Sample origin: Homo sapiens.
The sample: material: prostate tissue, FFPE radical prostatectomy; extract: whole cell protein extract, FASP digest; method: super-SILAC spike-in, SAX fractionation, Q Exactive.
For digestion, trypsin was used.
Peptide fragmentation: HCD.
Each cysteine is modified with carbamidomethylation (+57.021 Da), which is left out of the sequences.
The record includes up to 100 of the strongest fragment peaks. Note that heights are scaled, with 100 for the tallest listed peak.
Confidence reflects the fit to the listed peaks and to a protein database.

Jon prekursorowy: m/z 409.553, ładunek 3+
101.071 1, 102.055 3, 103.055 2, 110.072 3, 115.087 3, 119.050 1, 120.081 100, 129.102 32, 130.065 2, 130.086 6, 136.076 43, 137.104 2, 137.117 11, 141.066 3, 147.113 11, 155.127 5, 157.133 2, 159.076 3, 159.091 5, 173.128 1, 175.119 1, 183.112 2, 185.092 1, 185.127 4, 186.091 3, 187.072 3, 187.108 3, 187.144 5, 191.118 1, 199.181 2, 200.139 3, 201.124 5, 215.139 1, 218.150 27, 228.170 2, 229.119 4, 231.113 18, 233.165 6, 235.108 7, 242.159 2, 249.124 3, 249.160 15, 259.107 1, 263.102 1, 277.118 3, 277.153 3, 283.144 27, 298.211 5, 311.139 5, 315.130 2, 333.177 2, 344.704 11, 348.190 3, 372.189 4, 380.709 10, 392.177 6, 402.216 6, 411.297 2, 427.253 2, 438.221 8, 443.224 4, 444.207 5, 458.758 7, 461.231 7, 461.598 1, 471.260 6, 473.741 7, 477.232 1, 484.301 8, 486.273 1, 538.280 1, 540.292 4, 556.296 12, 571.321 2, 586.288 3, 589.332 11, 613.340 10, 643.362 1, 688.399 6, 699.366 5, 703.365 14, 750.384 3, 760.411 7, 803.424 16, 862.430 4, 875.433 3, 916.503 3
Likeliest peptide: FYLDVKQN[Deamidated]AK - 98%
Mods: deamidation on N8; Formula: C57H87N13O17; Backbone bonds with an ion: 9 of 9; Measured neutral mass: 1225.637 Da
Annotated peaks: 120.081 immonium F; 136.076 immonium Y; 129.102 y1-H2O; 283.144 a2; 218.150 y2; 803.424 y7; 249.160 internal YL-CO; 344.704 y6^2+; 589.332 y5; 147.113 y1; 458.758 y8^2+; 461.231 y4; 130.086 y1-NH3; 688.399 y6; 402.216 y7^2+; 471.260 internal DVKQ; 201.124 y2-NH3; 311.139 b2; 444.207 y4-NH3; 229.119 internal LD; 540.292 y9^2+; 372.189 internal KQN[Deamidated]; 443.224 y4-H2O; 187.072 internal N[Deamidated]A; 159.076 internal N[Deamidated]A-CO; 200.139 y2-H2O; 277.153 internal YL; 916.503 y8; 333.177 y3; 315.130 internal QN[Deamidated]A; 228.170 internal VK; 101.071 immonium Q